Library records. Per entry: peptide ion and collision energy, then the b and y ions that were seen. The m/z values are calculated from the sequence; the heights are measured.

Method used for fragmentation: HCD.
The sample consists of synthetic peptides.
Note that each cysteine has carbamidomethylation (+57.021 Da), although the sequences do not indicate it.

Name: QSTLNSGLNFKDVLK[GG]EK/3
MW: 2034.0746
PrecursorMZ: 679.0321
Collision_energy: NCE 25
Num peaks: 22
147.113 40 y1
216.098 100 b2
276.155 40 y2
317.146 30 b3
430.230 10 b4
487.287 30 y7++
518.293 60 y3
560.822 40 y8++
617.843 80 y9++
631.377 90 y4
702.896 230 y11++
730.446 40 y5
746.412 579 y12++
803.433 999 y13++
845.473 130 y6
859.975 230 y14++
910.499 360 y15++
944.992 30 b16++
954.015 160 y16++
973.568 40 y7
1120.636 20 y8
1234.679 30 y9

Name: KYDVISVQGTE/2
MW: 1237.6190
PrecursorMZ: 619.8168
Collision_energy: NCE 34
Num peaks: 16
148.060 999 y1
249.108 400 y2
292.166 60 b2
306.130 120 y3
353.692 20 b6++
407.193 200 b3
434.188 210 y4
495.766 60 b9++
506.261 280 b4
533.257 20 y5
619.345 390 b5
706.377 250 b6
805.445 280 b7
933.504 130 b8
990.525 100 b9
1091.573 30 b10

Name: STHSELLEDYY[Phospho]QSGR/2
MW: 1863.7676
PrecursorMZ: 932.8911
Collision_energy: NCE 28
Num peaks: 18
175.119 90 y1
326.146 539 b3
413.178 370 b4
447.231 60 y4
542.221 579 b5
655.305 689 b6
690.261 170 y5
768.389 470 b7
838.851 999 y13++
853.324 559 y6
889.375 100 y14++
968.351 669 y7
1012.458 220 b9
1097.394 759 y8
1210.478 919 y9
1323.562 529 y10
1452.604 270 y11
1539.636 639 y12

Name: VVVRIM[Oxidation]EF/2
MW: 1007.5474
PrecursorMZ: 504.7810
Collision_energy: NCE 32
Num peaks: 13
166.086 200 y1
199.144 270 b2
298.213 10 b3
357.720 20 b6++
442.164 30 y3
454.314 100 b4
555.248 10 y4
567.398 50 b5
711.349 130 y5
714.433 170 b6
810.418 999 y6
843.476 140 b7
909.486 280 y7

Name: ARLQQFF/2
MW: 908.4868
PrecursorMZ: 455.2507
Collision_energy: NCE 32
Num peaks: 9
166.086 759 y1
228.146 90 b2
235.148 130 b4++
299.177 50 b5++
313.155 170 y2
341.230 140 b3
469.288 509 b4
597.347 999 b5
744.415 290 b6

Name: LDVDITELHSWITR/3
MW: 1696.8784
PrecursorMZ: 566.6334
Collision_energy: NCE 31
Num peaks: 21
175.119 370 y1
229.118 999 b2
276.167 130 y2
328.187 120 b3
389.251 100 y3
400.214 270 y6++
443.214 180 b4
456.756 250 y7++
521.277 150 y8++
571.801 769 y9++
575.330 280 y4
628.343 559 y10++
662.362 809 y5
685.857 879 y11++
735.391 639 y12++
792.904 450 y13++
799.421 849 y6
912.505 340 y7
1041.548 260 y8
1142.595 380 y9
1370.706 60 y11

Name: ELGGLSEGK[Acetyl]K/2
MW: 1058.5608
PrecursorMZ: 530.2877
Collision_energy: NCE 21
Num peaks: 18
147.113 140 y1
243.134 200 b2
300.155 20 b3
317.218 20 y2
352.203 40 y6++
357.177 40 b4
374.240 210 y3
380.714 50 y7++
409.224 300 y8++
465.766 60 y9++
470.261 60 b5
503.282 240 y4
557.293 10 b6
590.314 999 y5
703.398 130 y6
760.420 100 y7
817.441 609 y8
913.463 20 b9

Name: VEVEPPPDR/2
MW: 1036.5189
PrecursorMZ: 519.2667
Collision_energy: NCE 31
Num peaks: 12
175.119 70 y1
229.118 609 b2
242.629 30 y4++
291.156 340 y5++
328.187 130 b3
387.199 40 y3
457.229 30 b4
484.251 110 y4
581.304 999 y5
710.347 140 y6
809.415 220 y7
938.458 30 y8

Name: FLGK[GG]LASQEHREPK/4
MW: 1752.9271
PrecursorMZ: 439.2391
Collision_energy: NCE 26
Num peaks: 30
147.113 20 y1
244.166 180 y2
261.160 240 b2
280.663 50 b4++
318.181 10 b3
333.688 50 y5++
337.205 30 b5++
337.505 20 y8+++
361.184 30 y9+++
372.724 10 b6++
398.209 20 y6++
398.879 20 y10+++
461.249 60 b11+++
462.238 50 y7++
479.592 500 y11+++
480.269 130 b8++
498.599 859 y12+++
504.264 30 b12+++
505.754 669 y8++
529.309 20 y4
536.294 370 y13+++
541.273 999 y9++
560.319 60 b4
597.815 949 y10++
666.368 40 y5
673.403 30 b5
691.370 30 b11++
718.884 100 y11++
747.395 70 y12++
795.411 30 y6

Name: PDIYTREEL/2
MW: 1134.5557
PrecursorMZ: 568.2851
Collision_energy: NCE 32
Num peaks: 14
132.102 40 y1
213.087 999 b2
326.171 210 b3
438.217 20 b7++
489.234 30 b4
502.738 80 b8++
546.288 60 y4
647.336 380 y5
746.383 20 b6
810.399 979 y6
875.426 20 b7
923.483 729 y7
1004.468 50 b8
1038.510 909 y8